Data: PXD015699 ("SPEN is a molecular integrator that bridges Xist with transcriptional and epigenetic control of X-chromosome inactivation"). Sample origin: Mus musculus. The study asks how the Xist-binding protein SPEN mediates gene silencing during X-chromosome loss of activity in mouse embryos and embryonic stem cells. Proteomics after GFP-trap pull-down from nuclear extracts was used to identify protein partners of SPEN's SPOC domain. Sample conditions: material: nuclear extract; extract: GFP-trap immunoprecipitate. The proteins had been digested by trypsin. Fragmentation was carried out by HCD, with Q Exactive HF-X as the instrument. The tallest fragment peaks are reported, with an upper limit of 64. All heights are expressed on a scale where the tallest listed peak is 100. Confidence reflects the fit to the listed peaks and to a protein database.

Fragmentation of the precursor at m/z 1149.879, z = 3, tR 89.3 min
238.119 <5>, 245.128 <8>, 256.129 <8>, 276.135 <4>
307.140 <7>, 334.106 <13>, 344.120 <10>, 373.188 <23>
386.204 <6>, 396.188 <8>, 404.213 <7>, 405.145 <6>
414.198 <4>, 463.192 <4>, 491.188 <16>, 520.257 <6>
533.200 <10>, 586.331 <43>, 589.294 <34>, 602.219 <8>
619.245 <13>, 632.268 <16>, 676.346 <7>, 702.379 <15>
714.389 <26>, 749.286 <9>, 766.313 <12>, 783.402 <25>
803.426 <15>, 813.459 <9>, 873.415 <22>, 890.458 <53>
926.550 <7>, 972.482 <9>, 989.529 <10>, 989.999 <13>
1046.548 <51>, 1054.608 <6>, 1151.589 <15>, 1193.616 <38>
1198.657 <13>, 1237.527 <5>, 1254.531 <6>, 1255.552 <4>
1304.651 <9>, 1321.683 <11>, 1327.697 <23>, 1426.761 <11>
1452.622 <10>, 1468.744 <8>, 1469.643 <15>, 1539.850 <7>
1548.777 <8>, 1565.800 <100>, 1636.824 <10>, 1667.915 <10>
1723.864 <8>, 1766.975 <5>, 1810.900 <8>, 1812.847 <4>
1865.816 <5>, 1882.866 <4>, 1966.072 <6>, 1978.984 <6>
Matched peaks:
| m/z | ion |
|---|---|
| 404.213 | y3 +QEK |
| 589.294 | y5 +GQ |
| 702.379 | y6 +L |
| 803.426 | y7 +T |
| 890.458 | y8 +S |
| 989.529 | y9 +V |
| 1046.548 | y10 +G |
| 1193.616 | y11 +F |
| 1321.683 | y12 +Q |
| 1468.744 | y13 +F |
| 1565.800 | y14 +P |
| 783.402 | y14++ |
| 1636.824 | y15 +A |
| 1723.864 | y16 +S |
| 1810.900 | y17 +S |
| 1978.984 | y19 +PA |
| 989.999 | y19++ |
| 344.120 | b3 +NDN |
| 491.188 | b4 +F |
| 619.245 | b5 +Q |
| 766.313 | b6 +F |
| 1254.531 | b12 |
| 1469.643 | b14 +TN |
| 386.204 | y3-H2O |
| 1304.651 | y12-NH3 |
| 1548.777 | y14-NH3 |
| 602.219 | b5-NH3 |
| 749.286 | b6-NH3 |
| 463.192 | a4 |
| 238.119 | int. PAS-H2O |
| 245.128 | int. PF |
| 256.129 | int. PAS |
| 276.135 | int. FQ |
| 373.188 | int. PFQ |
| 414.198 | int. PASSA |
| 520.257 | int. PFQF |
| 676.346 | int. PFQFGV |
Ranked matches:
* NDNFQFGSSSGLTNPASSAPFQFGVSTLGQQEK	0.99
Modified residues: none
Chemical formula: C150H223N41O53
Share of listed intensity explained: 66%
Bond coverage: 20 of 32
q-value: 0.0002
Organism: Mus musculus
Order not shown by the fragments: N1-N3, G7-L12, T13-N14, P15-A16, G29-Q30, Q31-K33